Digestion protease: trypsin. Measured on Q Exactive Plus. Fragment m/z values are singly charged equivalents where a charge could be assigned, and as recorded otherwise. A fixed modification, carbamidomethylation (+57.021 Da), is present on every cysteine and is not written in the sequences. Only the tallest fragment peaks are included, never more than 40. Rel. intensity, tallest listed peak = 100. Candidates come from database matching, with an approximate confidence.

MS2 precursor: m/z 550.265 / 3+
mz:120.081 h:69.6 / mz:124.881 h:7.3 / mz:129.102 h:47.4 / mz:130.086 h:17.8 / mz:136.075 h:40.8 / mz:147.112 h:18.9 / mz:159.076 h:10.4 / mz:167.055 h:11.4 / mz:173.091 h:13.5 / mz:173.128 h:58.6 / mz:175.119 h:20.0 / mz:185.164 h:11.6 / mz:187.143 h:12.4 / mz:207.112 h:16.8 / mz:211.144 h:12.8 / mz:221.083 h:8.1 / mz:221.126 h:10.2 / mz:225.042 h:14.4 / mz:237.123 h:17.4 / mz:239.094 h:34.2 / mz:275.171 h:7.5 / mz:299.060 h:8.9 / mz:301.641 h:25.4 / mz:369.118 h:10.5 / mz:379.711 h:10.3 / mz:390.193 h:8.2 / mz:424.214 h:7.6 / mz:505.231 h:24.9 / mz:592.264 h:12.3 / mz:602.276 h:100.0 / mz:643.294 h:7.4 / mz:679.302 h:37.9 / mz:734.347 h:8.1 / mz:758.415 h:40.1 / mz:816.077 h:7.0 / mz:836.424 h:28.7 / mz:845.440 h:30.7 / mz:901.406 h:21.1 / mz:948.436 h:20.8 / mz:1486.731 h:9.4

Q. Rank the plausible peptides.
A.
  NNYKVDVDVPDDAGK, confident, 99%

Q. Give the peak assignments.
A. 129.102: y(1)-H2O; 130.086: y(1)-NH3; 136.075: immonium Y; 147.112: y(1); 275.171: y(3); 301.641: y(6)²⁺; 390.193: y(4); 505.231: y(5); 602.276: y(6); 679.302: b(12)-NH3²⁺; 734.347: b(6); 948.436: b(8)

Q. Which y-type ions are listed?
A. y1, y3, y4, y5 and y6.

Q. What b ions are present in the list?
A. b6 and b8.

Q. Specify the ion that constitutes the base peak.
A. It is y(6) at m/z 602.276: the last 6 residues (PDDAGK), charge 1+.

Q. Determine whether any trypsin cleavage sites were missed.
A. missed=1; after K4.